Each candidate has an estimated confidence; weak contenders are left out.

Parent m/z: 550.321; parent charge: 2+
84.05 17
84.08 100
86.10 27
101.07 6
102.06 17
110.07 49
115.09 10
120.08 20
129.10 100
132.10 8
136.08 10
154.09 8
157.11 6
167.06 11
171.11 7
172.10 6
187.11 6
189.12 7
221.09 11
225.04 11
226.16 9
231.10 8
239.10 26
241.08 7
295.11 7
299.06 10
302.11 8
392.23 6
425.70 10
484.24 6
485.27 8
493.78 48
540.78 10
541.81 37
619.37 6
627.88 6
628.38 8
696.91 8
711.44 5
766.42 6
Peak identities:
132.10  y1
189.12  y2
392.23  b6^2+
171.11  y2-18
766.42  b6-17
541.81  parent-17^2+
84.05  Imm-E-18
86.10  Imm-L/I
101.07  Imm-Q
102.06  Imm-E
Leading candidate: REIVREQGL
Reliability: probable, 90%
Modified residues: none
Molecular formula: C46H82N16O15
Theoretical neutral mass: 1098.6146 Da
Source protein: Tricarboxylate transport protein, mitochondrial (SLC25A1, P53007)
Order not shown by the fragments: R1-E6

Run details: The sample analysed here came from Homo sapiens. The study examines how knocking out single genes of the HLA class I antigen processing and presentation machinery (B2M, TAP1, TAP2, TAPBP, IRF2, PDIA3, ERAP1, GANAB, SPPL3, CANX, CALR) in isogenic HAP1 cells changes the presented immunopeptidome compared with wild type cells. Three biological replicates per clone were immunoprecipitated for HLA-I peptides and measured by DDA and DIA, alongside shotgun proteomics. Sample conditions: strain: HAP1; material: cultured cells; extract: HLA class I immunopeptides (W6/32 immunoprecipitation). Data were acquired on peptides that had not been treated with a protease. The fragmentation method was HCD, and the measurements were made on Q Exactive HF.